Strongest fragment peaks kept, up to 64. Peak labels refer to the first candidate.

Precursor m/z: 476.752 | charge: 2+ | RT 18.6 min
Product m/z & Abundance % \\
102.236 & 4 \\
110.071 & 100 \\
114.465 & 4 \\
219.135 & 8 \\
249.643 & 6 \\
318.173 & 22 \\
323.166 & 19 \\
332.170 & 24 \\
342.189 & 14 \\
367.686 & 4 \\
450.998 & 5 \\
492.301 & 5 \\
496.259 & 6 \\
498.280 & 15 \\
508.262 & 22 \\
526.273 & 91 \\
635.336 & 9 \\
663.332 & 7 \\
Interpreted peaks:
ion	m/z
immonium H	110.071
y2+	219.135
b6-H2O++	323.166
b6++	332.170
b3+	342.189
b7++	367.686
a5+	498.280
b5-H2O+	508.262
b5+	526.273
a6+	635.336
b6+	663.332
Sequence: RANPSHASL (95%)
PTMs: none | Explained intensity: 86% | Measured neutral mass: 951.489 Da | Cleavage: one end was not made by the enzyme | Order taken from the database: R1-N3, P4-S5, S8-L9

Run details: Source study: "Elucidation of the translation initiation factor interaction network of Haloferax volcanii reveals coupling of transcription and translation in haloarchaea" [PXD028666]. The sample was obtained from Haloferax volcanii. The proteins had been digested by trypsin. Acquired on LTQ Orbitrap Velos with HCD.